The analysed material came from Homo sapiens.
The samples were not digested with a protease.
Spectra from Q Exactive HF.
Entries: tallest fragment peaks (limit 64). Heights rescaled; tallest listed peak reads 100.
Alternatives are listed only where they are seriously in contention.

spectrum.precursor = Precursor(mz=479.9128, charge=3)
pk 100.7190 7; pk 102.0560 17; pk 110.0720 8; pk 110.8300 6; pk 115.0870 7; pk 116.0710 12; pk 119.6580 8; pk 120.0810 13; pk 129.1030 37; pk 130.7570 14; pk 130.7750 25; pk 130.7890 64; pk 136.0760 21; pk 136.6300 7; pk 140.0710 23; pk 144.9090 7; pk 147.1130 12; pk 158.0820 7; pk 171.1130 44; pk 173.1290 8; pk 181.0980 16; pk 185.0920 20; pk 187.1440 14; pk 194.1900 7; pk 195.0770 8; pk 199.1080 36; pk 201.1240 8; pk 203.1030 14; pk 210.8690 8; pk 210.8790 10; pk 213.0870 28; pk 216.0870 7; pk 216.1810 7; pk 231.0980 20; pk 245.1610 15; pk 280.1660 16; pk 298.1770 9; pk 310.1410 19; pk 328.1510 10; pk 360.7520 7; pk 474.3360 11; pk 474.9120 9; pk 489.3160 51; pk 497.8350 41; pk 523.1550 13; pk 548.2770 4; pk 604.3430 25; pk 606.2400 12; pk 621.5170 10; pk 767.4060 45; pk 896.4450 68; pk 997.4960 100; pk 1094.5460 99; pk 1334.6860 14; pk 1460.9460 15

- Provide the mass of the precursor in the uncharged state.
  1436.717 Da, from (m/z − 1.00728) × 3.

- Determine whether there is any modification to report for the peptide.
  Negative.

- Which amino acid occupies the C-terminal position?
  Lysine, i.e. K.

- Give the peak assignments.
  147.1130 -> y1, 489.3160 -> y4, 245.1610 -> y4^2, 604.3430 -> y5, 767.4060 -> y6, 896.4450 -> y7, 997.4960 -> y8, 1094.5460 -> y9, 231.0980 -> b2, 129.1030 -> y1-H2O, 213.0870 -> b2-H2O, 102.0560 -> a1, 203.1030 -> a2, 171.1130 -> PT-CO internal, 181.0980 -> PT-H2O internal, 199.1080 -> PT internal, 310.1410 -> PTE-H2O internal, 328.1510 -> PTE internal, 606.2400 -> PTEYD internal, 136.0760 -> immonium Y

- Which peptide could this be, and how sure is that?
  ETLPTEYDSRVK
Probability: 0.99

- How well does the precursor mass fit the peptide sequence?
  theoretical_mz=479.9122; error=+1.3 ppm.

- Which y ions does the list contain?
  y1, y4, y5, y6, y7, y8 and y9.

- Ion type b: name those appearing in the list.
  b2.